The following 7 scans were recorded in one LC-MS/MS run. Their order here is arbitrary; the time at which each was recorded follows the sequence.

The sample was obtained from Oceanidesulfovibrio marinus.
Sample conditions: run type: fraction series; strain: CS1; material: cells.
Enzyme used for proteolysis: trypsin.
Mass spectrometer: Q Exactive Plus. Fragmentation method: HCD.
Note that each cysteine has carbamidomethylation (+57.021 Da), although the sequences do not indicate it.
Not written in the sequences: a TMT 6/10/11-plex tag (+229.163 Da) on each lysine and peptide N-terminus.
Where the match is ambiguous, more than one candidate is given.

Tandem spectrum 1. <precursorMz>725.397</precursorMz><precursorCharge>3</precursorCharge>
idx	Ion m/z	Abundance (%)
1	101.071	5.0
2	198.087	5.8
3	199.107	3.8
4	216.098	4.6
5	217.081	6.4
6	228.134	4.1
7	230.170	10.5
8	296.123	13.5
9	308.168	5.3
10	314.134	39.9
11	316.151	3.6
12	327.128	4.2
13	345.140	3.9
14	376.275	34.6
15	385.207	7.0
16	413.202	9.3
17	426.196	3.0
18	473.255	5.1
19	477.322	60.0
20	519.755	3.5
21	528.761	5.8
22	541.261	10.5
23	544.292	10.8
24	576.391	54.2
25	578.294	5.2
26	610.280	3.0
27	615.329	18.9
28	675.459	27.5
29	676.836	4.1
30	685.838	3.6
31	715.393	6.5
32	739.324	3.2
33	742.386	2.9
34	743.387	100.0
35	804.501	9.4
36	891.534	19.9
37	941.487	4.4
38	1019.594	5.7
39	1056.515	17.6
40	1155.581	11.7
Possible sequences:
  NEAAQPTDVQSEVVTK [99%]
Fragment assignments: b5 (743.387) | y2 (477.322) | y3 (576.391) | int PTD (314.134) | y1 (376.275) | y4 (675.459) | y6 (891.534) | b4 (615.329) | b8 (1056.515) | int PTD-H2O (296.123) | b9 (1155.581) | b3 (544.292) | int PTDVQ (541.261) | whole tag (230.170) | y5 (804.501) | int PTDV (413.202) | a5 (715.393) | int TD (217.081) | int QS-H2O (198.087) | y7 (1019.594) | b2 (473.255) | imm Q (101.071) | int QS (216.098) | b7 (941.487) | int QSE-H2O (327.128) | int VQ (228.134) | int QSE (345.140) | int PT (199.107) | int TDV (316.151)
RT: 25.8 min

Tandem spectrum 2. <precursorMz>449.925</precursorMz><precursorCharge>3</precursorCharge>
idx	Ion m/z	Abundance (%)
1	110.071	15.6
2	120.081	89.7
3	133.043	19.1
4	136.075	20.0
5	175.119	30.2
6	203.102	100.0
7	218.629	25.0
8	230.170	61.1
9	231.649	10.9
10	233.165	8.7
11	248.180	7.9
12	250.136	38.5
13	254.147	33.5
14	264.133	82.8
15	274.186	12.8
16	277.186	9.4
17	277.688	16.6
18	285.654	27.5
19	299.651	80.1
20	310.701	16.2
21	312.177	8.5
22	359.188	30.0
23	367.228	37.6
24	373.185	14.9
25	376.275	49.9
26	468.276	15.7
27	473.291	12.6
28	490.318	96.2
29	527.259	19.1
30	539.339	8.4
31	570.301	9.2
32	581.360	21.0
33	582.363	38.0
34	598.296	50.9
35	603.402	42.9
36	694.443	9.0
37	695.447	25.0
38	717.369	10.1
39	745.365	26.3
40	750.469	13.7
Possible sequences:
  HCAFLNK [99%]
Fragment assignments: y2 (490.318) | imm F (120.081) | b2++ (264.133) | b3++ (299.651) | whole tag (230.170) | b3 (598.296) | y1 (376.275) | y3 (603.402) | b1 (367.228) | b4 (745.365) | b2 (527.259) | imm C(cam) (133.043) | imm H (110.071) | b4++ (373.185) | y4 (750.469) | y2-NH3 (473.291) | a4 (717.369) | a3 (570.301)
RT: 22.1 min

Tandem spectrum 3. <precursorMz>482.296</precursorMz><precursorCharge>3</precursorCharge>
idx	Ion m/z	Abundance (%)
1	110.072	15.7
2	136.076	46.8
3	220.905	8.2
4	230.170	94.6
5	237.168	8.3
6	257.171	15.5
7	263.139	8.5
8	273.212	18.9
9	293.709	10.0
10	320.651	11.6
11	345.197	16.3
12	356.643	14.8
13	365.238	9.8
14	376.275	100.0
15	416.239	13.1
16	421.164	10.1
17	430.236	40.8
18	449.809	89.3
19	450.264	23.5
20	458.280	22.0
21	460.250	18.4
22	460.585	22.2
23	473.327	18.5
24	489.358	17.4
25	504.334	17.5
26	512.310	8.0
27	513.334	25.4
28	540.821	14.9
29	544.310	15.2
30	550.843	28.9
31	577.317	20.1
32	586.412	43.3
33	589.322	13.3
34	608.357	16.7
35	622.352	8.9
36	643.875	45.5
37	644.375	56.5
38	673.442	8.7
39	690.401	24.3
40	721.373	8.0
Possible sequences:
  DLMNRPLK [99%]
Fragment assignments: y1 (376.275) | whole tag (230.170) | y3 (586.412) | b5++ (430.236) | y7++ (550.843) | b2 (458.280) | y2 (489.358) | b1 (345.197) | b3 (589.322) | y3++ (293.709)
RT: 26.1 min

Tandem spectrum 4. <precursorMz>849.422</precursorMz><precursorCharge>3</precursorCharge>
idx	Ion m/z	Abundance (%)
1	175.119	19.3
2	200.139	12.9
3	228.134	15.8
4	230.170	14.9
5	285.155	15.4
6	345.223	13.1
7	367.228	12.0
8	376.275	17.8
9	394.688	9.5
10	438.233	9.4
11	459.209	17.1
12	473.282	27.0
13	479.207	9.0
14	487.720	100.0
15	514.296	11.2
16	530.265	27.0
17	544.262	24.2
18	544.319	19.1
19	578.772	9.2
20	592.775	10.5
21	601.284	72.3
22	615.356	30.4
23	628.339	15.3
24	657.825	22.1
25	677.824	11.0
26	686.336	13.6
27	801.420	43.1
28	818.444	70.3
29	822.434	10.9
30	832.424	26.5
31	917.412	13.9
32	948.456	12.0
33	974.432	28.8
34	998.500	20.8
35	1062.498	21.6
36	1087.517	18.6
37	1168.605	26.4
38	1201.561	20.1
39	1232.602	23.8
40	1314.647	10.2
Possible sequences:
  HFNCEGINIGLNM[Oxidation]GEAAGAGIR [99%]
Fragment assignments: b6++ (487.720) | b8++ (601.284) | y9 (801.420) | y7 (615.356) | b6 (974.432) | y5 (473.282) | y13-CH4SO (1168.605) | b7++ (544.262) | y13 (1232.602) | b9++ (657.825) | y11 (1062.498) | y11-CH4SO (998.500) | b8 (1201.561) | y1 (175.119) | y6 (544.319) | b7 (1087.517) | b5++ (459.209) | int IN (228.134) | int GIN (285.155) | b3 (628.339) | whole tag (230.170) | b5 (917.412) | b10++ (686.336) | y3 (345.223) | int IN-CO (200.139) | b1 (367.228) | y10 (948.456) | b2 (514.296) | b10-NH3++ (677.824) | b8-NH3++ (592.775) | b9 (1314.647) | b4++ (394.688) | b6-NH3++ (479.207)
RT: 34.9 min

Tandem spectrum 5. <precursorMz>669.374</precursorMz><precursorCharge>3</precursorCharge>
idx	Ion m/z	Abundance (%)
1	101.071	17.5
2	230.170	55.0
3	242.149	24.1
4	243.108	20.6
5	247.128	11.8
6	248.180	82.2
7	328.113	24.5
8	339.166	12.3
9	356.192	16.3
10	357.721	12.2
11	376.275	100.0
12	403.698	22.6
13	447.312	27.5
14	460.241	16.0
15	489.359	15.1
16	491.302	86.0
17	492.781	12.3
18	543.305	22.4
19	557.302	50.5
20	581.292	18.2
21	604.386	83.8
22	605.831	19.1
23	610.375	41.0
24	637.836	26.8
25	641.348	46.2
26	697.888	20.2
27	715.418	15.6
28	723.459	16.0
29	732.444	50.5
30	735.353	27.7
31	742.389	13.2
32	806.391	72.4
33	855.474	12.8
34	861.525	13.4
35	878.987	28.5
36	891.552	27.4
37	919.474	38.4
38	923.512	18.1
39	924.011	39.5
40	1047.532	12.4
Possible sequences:
  M[Oxidation]QTEALQNLQIDK [99%]
Fragment assignments: y1 (376.275) | y2 (491.302) | y3 (604.386) | b5 (806.391) | whole tag (230.170) | y4 (732.444) | b6 (919.474) | b4 (735.353) | imm Q (101.071) | int LQN (356.192) | y4-NH3 (715.418) | b5-CH4SO (742.389) | b6-CH4SO (855.474) | b7 (1047.532) | y4-H2O++ (357.721)
RT: 35.8 min

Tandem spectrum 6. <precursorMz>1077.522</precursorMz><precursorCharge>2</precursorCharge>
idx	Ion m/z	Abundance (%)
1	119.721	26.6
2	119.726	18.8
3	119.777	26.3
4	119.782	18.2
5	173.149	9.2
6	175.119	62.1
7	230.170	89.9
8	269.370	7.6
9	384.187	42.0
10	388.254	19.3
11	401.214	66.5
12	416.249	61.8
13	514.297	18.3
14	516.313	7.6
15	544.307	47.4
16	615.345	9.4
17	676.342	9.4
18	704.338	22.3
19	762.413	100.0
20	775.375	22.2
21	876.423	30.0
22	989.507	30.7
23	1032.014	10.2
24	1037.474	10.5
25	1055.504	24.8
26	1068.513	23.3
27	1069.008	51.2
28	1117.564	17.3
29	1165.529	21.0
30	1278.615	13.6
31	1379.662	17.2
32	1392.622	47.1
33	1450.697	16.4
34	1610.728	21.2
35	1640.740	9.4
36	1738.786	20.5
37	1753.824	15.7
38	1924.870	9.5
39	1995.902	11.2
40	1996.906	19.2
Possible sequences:
  WQCATIQCDFTLPER [99%]
Fragment assignments: y6 (762.413) | whole tag (230.170) | y3 (401.214) | y1 (175.119) | b1 (416.249) | p-NH3++ (1069.008) | b2 (544.307) | b9 (1392.622) | y3-NH3 (384.187) | b6 (989.507) | b5 (876.423) | p-H2O++ (1068.513) | b3 (704.338) | b4 (775.375) | y13 (1610.728) | y9 (1165.529) | y14 (1738.786) | a1 (388.254) | y4 (514.297) | b7 (1117.564) | y11 (1379.662) | y12 (1450.697) | b12 (1753.824) | y10 (1278.615) | y8 (1037.474) | y5 (615.345) | a3 (676.342) | b11 (1640.740) | a2 (516.313)
RT: 44.2 min

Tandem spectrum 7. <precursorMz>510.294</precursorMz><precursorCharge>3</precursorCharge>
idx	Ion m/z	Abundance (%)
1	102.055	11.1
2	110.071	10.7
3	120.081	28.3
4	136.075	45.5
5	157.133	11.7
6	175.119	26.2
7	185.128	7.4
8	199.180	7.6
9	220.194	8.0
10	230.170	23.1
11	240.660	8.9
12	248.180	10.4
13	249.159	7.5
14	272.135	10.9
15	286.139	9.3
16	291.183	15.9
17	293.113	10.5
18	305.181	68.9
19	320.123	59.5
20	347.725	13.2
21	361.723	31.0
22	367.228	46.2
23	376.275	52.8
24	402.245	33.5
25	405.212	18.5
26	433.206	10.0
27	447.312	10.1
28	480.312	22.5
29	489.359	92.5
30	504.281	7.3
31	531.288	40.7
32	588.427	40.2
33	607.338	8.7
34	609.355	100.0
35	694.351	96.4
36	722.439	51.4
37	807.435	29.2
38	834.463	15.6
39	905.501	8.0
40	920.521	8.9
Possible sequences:
  HLEIIYEINR [99%]
Fragment assignments: b3 (609.355) | y5 (694.351) | b3++ (305.181) | b4 (722.439) | b1 (367.228) | imm Y (136.075) | y4 (531.288) | y3 (402.245) | b4++ (361.723) | y6 (807.435) | y1 (175.119) | whole tag (230.170) | b2 (480.312) | imm E (102.055) | y2-NH3 (272.135) | imm H (110.071) | int YE (293.113) | b2++ (240.660) | y7 (920.521)
RT: 36.0 min